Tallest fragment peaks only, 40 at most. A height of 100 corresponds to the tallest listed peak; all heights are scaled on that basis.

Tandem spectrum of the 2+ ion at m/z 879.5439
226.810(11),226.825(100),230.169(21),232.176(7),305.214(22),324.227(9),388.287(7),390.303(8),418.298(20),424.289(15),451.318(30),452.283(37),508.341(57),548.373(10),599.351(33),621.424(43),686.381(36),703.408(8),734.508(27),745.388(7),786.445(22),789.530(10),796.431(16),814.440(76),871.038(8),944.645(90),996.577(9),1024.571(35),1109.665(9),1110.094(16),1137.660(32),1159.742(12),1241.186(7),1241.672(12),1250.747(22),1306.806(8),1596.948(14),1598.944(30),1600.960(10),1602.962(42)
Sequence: [+304.2071]-FFSQPLLLGK[+304.2071]
Match confidence: 0.99
Mods: a TMTpro tag on the N-terminus and a TMTpro tag on K10 | Elemental formula: C73[13C]14H138N14[15N]4O19 | Calculated monoisotopic mass: 1757.0737 Da | Precursor mass error: -0.2 ppm | Explained intensity: 65% | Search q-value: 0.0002 | Residues whose order the peaks leave open: P5-L6
Annotation: y6 at 944.645 | b4 at 814.440 | y2 at 508.341 | y3 at 621.424 | b1 at 452.283 | b3 at 686.381 | b6 at 1024.571 | b2 at 599.351 | b7 at 1137.660 | y1 at 451.318 | y4 at 734.508 | intact tag at 305.214 | b8 at 1250.747 | a4 at 786.445 | b4-H2O at 796.431 | a1 at 424.289 | y8 at 1159.742 | int. PLL at 324.227 | a7 at 1109.665 | a6 at 996.577 | p-NH3++ at 871.038 | y9 at 1306.806

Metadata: Peptides were generated by digestion with trypsin. Instrument for these spectra: Orbitrap Fusion Lumos.